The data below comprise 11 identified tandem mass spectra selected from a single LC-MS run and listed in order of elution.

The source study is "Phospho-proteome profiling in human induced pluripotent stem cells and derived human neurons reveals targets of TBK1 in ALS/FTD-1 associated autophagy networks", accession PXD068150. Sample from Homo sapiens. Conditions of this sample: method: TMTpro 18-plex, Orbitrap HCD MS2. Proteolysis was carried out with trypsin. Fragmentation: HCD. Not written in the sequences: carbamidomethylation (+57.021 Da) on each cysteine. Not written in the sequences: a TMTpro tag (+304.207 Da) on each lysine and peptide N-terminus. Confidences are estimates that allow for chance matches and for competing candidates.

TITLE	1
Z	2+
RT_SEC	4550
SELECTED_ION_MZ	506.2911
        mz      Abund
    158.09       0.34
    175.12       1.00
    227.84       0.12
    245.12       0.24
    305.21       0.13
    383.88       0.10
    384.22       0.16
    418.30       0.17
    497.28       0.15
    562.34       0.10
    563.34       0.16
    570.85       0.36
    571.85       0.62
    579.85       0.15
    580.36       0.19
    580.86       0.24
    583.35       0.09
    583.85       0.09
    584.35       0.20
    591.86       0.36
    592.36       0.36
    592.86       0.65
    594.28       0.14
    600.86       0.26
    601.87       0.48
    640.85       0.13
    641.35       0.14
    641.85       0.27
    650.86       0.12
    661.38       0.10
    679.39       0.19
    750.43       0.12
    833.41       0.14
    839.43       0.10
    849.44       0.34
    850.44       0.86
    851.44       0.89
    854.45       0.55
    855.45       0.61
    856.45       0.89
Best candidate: LSSSASR, probability 0.95
Monoisotopic mass: 1010.5681 Da
Precursor mass error: -0.5 ppm
Protein: YTH domain-containing protein 1 (YTHDC1, Q96MU7)
Protein positions: 117-123
Fragment annotation: 175.12 is y1; 592.36 is b3; 158.09 is y1-NH3; 245.12 is y2-NH3; 679.39 is b4; 418.30 is b1; 497.28 is precursor-H2O^2; 594.28 is y6; 305.21 is whole tag; 750.43 is b5; 661.38 is b4-H2O

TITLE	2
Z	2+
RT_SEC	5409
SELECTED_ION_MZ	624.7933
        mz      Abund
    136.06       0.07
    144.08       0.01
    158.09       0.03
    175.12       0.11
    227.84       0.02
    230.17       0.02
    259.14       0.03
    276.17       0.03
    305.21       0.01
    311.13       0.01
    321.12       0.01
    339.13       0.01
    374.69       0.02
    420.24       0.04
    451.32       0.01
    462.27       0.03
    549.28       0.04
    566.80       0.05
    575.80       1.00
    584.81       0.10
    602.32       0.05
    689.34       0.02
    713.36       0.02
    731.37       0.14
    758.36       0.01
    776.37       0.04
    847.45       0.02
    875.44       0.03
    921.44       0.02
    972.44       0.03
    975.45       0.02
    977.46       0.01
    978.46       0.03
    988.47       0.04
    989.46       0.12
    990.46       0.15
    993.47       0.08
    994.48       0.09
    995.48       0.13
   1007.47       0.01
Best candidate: DEAS(ph)SVTR, probability 0.95
Monoisotopic mass: 1247.5720 Da
Precursor mass error: +0.1 ppm
Protein: Zinc finger CCCH domain-containing protein 18 (ZC3H18, Q86VM9)
Protein positions: 114-121
Fragment annotation: 575.80 is precursor-H3PO4^2; 731.37 is y7-H3PO4; 175.12 is y1; 602.32 is y6-H3PO4; 420.24 is b1; 776.37 is b5-H3PO4; 549.28 is b2; 259.14 is y2-NH3; 158.09 is y1-NH3; 462.27 is y4; 276.17 is y2; 875.44 is b6-H3PO4; 689.34 is b4-H3PO4; 305.21 is whole tag

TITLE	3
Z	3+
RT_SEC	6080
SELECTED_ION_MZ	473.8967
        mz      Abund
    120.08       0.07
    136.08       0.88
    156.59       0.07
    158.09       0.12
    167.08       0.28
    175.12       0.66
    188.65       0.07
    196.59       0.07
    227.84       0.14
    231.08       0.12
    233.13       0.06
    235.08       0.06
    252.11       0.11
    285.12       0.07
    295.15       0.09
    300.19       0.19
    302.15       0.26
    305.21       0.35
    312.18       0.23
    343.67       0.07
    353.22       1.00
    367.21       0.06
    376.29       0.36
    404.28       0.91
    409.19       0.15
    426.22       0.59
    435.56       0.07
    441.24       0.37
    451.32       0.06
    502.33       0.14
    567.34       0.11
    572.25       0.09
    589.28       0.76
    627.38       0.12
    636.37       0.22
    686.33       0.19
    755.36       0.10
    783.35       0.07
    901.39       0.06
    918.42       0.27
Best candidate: VYS(ph)PYNHR, probability 0.99
Monoisotopic mass: 1418.6669 Da
Precursor mass error: +1.0 ppm
Protein: E3 ubiquitin-protein ligase Topors (TOPORS, Q9NS56)
Protein positions: 583-590
Fragment annotation: 404.28 is b1; 136.08 is Imm-Y; 589.28 is y4; 175.12 is y1; 426.22 is y3; 441.24 is precursor-H3PO4^3; 376.29 is a1; 305.21 is whole tag; 918.42 is y7-H3PO4; 312.18 is y2; 636.37 is b3-H3PO4; 686.33 is y5; 409.19 is y3-NH3; 158.09 is y1-NH3; 567.34 is b2; 252.11 is internal NH; 755.36 is y6-H3PO4; 572.25 is y4-NH3; 343.67 is y5^2; 156.59 is y2^2

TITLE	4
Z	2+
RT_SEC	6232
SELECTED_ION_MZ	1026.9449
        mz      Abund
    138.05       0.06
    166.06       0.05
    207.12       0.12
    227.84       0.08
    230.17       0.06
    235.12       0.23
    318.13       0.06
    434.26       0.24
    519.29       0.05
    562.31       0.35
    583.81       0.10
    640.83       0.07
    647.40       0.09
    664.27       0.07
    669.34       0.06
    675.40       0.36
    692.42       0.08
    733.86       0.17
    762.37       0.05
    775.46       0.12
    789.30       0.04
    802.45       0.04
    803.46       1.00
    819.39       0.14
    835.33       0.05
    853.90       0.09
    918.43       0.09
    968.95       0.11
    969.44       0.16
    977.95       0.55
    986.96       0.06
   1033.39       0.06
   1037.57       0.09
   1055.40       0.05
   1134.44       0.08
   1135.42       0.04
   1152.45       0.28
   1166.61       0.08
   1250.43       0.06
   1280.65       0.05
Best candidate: EQLQPHENGEGNS(ph)ET, probability 0.95
Monoisotopic mass: 2051.8758 Da
Precursor mass error: -0.3 ppm
Protein: Integrin alpha-V (ITGAV, P06756)
Protein positions: 1034-1048
Fragment annotation: 803.46 is b4; 977.95 is precursor-H3PO4^2; 675.40 is b3; 562.31 is b2; 1152.45 is y11-H3PO4; 434.26 is b1; 235.12 is internal PH; 733.86 is b10^2; 819.39 is b12^2; 775.46 is a4; 207.12 is internal PH-CO; 583.81 is b7^2; 918.43 is b14-H3PO4^2; 1037.57 is b6; 647.40 is a3; 853.90 is b13-H3PO4^2; 1166.61 is b7; 664.27 is internal PHENGE; 640.83 is b8^2; 318.13 is y3-H3PO4; 669.34 is b9^2; 1250.43 is y11; 1055.40 is y10-H3PO4; 1280.65 is b8; 762.37 is b11^2; 789.30 is y8-H3PO4

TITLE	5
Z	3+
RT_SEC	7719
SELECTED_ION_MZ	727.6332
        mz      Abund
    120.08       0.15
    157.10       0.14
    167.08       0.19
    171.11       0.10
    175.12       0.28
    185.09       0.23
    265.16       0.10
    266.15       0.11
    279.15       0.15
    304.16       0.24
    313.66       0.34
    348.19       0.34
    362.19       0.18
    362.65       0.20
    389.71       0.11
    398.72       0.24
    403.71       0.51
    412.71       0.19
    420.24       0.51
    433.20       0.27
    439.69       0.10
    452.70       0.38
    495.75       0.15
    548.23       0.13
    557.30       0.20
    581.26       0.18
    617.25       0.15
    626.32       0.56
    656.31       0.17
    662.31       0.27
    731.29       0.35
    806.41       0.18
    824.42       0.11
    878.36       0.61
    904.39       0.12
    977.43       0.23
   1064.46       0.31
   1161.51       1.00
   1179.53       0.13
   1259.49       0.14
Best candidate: DHS(ph)PTPSVFNS(ph)DEER, probability 0.99
Monoisotopic mass: 2179.8785 Da
Precursor mass error: -0.3 ppm
Protein: Pre-mRNA 3'-end-processing factor FIP1 (FIP1L1, Q6UN15)
Protein positions: 490-504
Fragment annotation: 1161.51 is y10-H3PO4; 878.36 is y7-H3PO4; 626.32 is b3-H3PO4; 420.24 is b1; 452.70 is b5-H2O^2; 731.29 is y6-H3PO4; 313.66 is b3-H3PO4^2; 1064.46 is y9-H3PO4; 175.12 is y1; 433.20 is y3; 304.16 is y2; 977.43 is y8-H3PO4; 185.09 is internal PS; 557.30 is b2; 362.65 is b3^2; 412.71 is b5-H3PO4^2; 167.08 is internal PS-H2O; 362.19 is b4-H3PO4^2; 581.26 is y10-H3PO4^2; 120.08 is Imm-F; 279.15 is b2^2; 617.25 is y5-H3PO4; 1259.49 is y10; 157.10 is internal PS-CO; 548.23 is y4; 904.39 is b5-H2O; 824.42 is b5-H3PO4; 439.69 is y7-H3PO4^2

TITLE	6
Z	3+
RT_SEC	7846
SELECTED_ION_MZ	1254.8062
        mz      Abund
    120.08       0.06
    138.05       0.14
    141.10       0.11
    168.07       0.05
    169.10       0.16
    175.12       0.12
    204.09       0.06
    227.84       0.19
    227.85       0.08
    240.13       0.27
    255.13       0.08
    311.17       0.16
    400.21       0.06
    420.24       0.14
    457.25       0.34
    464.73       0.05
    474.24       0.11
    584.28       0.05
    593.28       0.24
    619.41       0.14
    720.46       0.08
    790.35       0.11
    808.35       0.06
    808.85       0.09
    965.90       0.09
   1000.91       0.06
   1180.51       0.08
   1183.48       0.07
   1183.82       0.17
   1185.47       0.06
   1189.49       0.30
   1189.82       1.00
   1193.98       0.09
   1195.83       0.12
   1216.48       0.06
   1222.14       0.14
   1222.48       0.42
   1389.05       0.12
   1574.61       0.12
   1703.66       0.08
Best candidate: DGES(ph)DGFADEEES(ph)GEEGEEDQEEGREPGAGR, probability 0.90
Monoisotopic mass: 3761.3972 Da
Precursor mass error: -0.1 ppm
Protein: Nestin (NES, P48681)
Protein positions: 1406-1436
Fragment annotation: 1222.48 is precursor-H3PO4^3 isotope; 457.25 is y5; 593.28 is y11^2; 1222.14 is precursor-H3PO4^3; 420.24 is b1; 1389.05 is y26-H3PO4^2; 175.12 is y1; 790.35 is b5-H3PO4; 965.90 is y18^2; 1193.98 is y22-H3PO4^2; 808.85 is y15^2 isotope; 1180.51 is b9-H3PO4; 120.08 is Imm-F; 808.35 is y15^2; 400.21 is y8^2; 464.73 is y9^2; 584.28 is y11-H2O^2

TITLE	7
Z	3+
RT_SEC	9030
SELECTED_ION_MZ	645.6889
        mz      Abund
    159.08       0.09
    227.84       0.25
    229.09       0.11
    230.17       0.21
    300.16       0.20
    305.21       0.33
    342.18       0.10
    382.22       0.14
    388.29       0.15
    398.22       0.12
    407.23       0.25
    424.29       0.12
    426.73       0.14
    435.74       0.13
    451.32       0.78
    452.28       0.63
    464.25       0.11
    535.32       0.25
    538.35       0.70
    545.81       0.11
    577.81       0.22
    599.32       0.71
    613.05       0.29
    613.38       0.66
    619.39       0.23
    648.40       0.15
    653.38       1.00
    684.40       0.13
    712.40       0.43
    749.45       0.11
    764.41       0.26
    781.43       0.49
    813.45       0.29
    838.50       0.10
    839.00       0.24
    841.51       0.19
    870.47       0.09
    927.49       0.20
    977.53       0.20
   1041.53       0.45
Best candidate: FM(ox)ITGGNLQDSK, probability 0.99
Monoisotopic mass: 1934.0428 Da
Precursor mass error: +1.0 ppm
Protein: Deoxyribonuclease TATDN1 (TATDN1, Q6P1N9)
Protein positions: 47-58
Fragment annotation: 653.38 is y3; 451.32 is y1; 599.32 is b2; 538.35 is y2; 452.28 is b1; 781.43 is y4; 1041.53 is b7; 712.40 is b3; 305.21 is whole tag; 813.45 is b4; 764.41 is y4-NH3; 535.32 is b2-CH4SO; 927.49 is b6; 977.53 is b7-CH4SO; 648.40 is b3-CH4SO; 382.22 is y4-H2O^2; 684.40 is a3; 424.29 is a1; 749.45 is b4-CH4SO; 229.09 is internal GGN; 342.18 is internal GGNL; 870.47 is b5; 159.08 is internal TG

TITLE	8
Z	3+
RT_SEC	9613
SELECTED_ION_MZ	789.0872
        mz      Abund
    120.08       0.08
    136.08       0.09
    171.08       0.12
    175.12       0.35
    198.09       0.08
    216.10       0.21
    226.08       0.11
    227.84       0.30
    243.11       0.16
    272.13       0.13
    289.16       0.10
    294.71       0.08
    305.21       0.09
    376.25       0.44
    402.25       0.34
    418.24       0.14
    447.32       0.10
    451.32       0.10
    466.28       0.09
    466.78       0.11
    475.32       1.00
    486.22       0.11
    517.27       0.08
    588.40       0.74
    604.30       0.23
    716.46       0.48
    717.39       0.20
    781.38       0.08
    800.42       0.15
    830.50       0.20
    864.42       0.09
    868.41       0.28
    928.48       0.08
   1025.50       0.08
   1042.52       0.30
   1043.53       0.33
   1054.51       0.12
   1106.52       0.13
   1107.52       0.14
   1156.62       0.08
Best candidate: AVLQNTSQINQM(ox)LSDLNR, probability 0.99
Monoisotopic mass: 2364.2392 Da
Precursor mass error: +0.2 ppm
Fragment annotation: 475.32 is b2; 588.40 is b3; 716.46 is b4; 376.25 is b1; 175.12 is y1; 402.25 is y3; 1043.53 is y9-CH4SO isotope; 1042.52 is y9-CH4SO; 604.30 is y5; 216.10 is internal NT; 717.39 is y6; 830.50 is b5; 243.11 is internal QN; 800.42 is y7-CH4SO; 1107.52 is y9 isotope; 1106.52 is y9; 272.13 is y2-NH3; 289.16 is y2; 447.32 is a2; 305.21 is whole tag; 864.42 is y7; 517.27 is y4; 198.09 is internal NT-H2O; 928.48 is y8-CH4SO

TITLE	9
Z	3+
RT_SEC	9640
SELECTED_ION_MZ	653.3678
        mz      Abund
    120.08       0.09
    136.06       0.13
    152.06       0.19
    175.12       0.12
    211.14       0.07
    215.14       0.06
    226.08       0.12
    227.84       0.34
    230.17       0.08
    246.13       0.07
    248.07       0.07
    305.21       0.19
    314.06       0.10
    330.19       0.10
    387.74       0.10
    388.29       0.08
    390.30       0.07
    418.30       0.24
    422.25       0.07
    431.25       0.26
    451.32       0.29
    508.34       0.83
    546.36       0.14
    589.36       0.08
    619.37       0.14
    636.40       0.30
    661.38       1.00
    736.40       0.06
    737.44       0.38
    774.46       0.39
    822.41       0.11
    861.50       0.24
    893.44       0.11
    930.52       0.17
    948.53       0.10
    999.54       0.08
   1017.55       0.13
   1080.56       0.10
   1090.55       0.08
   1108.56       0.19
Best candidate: LQDLSSCITQGK, probability 0.99
Monoisotopic mass: 1957.0800 Da
Precursor mass error: +0.8 ppm
Protein: Protein PML (PML, P29590)
Protein positions: 383-394
Fragment annotation: 661.38 is b3; 508.34 is y2; 774.46 is b4; 737.44 is y4; 636.40 is y3; 451.32 is y1; 861.50 is b5; 418.30 is b1; 305.21 is whole tag; 1108.56 is b7; 930.52 is b6-H2O; 619.37 is y3-NH3; 546.36 is b2; 1080.56 is y7-NH3; 948.53 is b6; 1090.55 is b7-H2O; 248.07 is internal SC; 390.30 is a1; 215.14 is internal IT

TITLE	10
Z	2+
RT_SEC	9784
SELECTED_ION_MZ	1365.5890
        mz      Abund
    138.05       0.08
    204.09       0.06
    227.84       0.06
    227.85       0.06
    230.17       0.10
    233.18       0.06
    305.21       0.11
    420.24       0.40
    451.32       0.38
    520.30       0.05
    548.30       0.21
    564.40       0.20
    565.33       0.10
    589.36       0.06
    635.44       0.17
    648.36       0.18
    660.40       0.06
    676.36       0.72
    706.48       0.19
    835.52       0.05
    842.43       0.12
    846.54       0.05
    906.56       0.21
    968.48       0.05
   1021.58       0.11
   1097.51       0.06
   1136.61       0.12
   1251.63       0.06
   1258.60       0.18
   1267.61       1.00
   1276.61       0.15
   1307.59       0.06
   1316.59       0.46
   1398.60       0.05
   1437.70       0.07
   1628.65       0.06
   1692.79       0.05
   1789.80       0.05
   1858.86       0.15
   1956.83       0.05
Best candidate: DQQPS(ph)GS(ph)EGEDDDAEAALK, probability 0.99
Monoisotopic mass: 2729.1603 Da
Precursor mass error: +1.1 ppm
Protein: THUMP domain-containing protein 1 (THUMPD1, Q9NXG2)
Protein positions: 82-100
Fragment annotation: 676.36 is b3; 1316.59 is precursor-H3PO4^2; 420.24 is b1; 451.32 is y1; 548.30 is b2; 906.56 is y6; 564.40 is y2; 706.48 is y4; 648.36 is a3; 635.44 is y3; 1136.61 is y8; 842.43 is b5-H3PO4; 305.21 is whole tag; 1021.58 is y7; 1437.70 is y11; 1251.63 is y9; 1692.79 is y14-H3PO4; 835.52 is y5; 520.30 is a2; 1956.83 is y16-H3PO4

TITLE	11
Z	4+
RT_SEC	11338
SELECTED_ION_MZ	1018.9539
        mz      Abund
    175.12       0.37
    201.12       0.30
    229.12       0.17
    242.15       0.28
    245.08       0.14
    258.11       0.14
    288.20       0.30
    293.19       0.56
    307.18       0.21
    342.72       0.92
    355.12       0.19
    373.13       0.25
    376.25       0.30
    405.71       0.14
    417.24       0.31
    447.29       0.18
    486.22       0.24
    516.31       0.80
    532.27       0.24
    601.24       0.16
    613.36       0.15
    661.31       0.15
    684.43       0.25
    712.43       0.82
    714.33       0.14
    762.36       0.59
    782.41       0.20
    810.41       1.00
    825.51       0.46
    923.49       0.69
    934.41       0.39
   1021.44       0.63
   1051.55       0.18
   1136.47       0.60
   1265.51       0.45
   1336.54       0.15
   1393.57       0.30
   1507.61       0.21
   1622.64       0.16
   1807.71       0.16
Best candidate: AAS(ph)PVLQEDIDIEGVQSEGQDNGAEDSGDTEDELR, probability 0.99
Monoisotopic mass: 4071.7878 Da
Precursor mass error: -0.3 ppm
Protein: DNA repair protein XRCC1 (XRCC1, P18887)
Protein positions: 459-493
Fragment annotation: 810.41 is b5; 712.43 is b5-H3PO4; 516.31 is b3-H3PO4; 923.49 is b6; 1021.44 is y9; 1136.47 is y10; 762.36 is y6; 825.51 is b6-H3PO4; 1265.51 is y11; 934.41 is y8; 175.12 is y1; 417.24 is y3; 1393.57 is y13; 376.25 is b1; 288.20 is y2; 201.12 is internal DI-CO; 242.15 is internal LQ; 373.13 is internal QED; 532.27 is y4; 486.22 is internal LQED; 1507.61 is y14; 782.41 is a5; 355.12 is internal QED-H2O; 447.29 is b2; 1051.55 is b7; 229.12 is internal DI; 1622.64 is y15; 1807.71 is y17; 1336.54 is y12; 613.36 is b4-H3PO4; 661.31 is y5; 258.11 is internal QE; 245.08 is internal ED